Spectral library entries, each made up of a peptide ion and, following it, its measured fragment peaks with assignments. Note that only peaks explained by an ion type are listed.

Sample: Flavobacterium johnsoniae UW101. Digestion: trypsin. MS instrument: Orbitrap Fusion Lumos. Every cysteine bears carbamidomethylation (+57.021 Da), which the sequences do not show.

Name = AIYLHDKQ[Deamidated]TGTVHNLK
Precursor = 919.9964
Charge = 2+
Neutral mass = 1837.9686
mz,Relative intensity,assignment
147.112,12,y1
157.133,23,a2
185.128,36,b2
251.150,13,internal LH
252.109,29,internal HN
253.093,38,internal HD
260.196,11,y2
348.192,100,b3
357.213,16,y3-NH3
366.177,15,internal LHD
374.240,46,y3
381.188,17,internal HDK
414.212,12,internal YLH
494.272,12,y4-NH3
511.299,52,y4
529.241,16,internal YLHD
570.339,24,a5
598.334,24,b5
610.367,10,y5
689.860,42,y12(2+)
713.360,42,b6
733.378,14,b13(2+)
746.401,18,y13(2+)
768.435,17,y7
790.399,52,b14(2+)
827.934,34,y14(2+)
841.455,19,b7
846.941,28,b15(2+)
869.482,26,y8
910.985,24,precursor-H2O(2+)
911.485,29,precursor-NH3(2+)
952.494,13,b8-H2O
980.515,22,y9-H2O
981.503,19,y9-NH3
998.526,24,y9
1109.597,11,y10-NH3
1126.622,50,y10
1223.636,16,y11-H2O
1229.613,14,b11
1241.649,67,y11
1310.675,17,b12-H2O
1328.687,37,b12
1360.692,14,y12-H2O
1378.707,74,y12
1465.744,21,b13
1491.788,15,y13
Assignment confidence: high, 90%

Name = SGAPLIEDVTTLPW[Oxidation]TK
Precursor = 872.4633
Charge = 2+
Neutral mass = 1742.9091
mz,Relative intensity,assignment
145.060,6,b2
147.113,2,y1
169.097,3,internal AP
183.149,30,internal PL-CO
211.144,39,internal PL
216.098,3,b3
226.119,2,internal GAP
230.150,2,y2-H2O
248.160,10,y2
272.139,6,internal PW[Oxidation]-CO
282.182,2,internal APL
295.140,2,b4-H2O
300.134,18,internal PW[Oxidation]
313.151,9,b4
324.228,12,internal PLI
358.161,3,internal IED
398.240,8,a5
401.182,7,internal PW[Oxidation]T
408.225,4,b5-H2O
426.235,13,b5
450.234,8,y3
453.271,8,internal PLIE
511.324,4,a6
529.278,10,y4-H2O
539.321,4,b6
547.288,100,y4
568.299,10,internal PLIED
660.371,9,y5
667.367,4,internal PLIEDV
761.418,10,y6
764.917,4,y13(2+)
862.467,15,y7
961.535,8,y8
1076.562,20,y9
1187.592,4,y10-H2O
1205.604,34,y10
1318.687,21,y11
1431.769,6,y12
1528.829,3,y13
Assignment confidence: high, 90%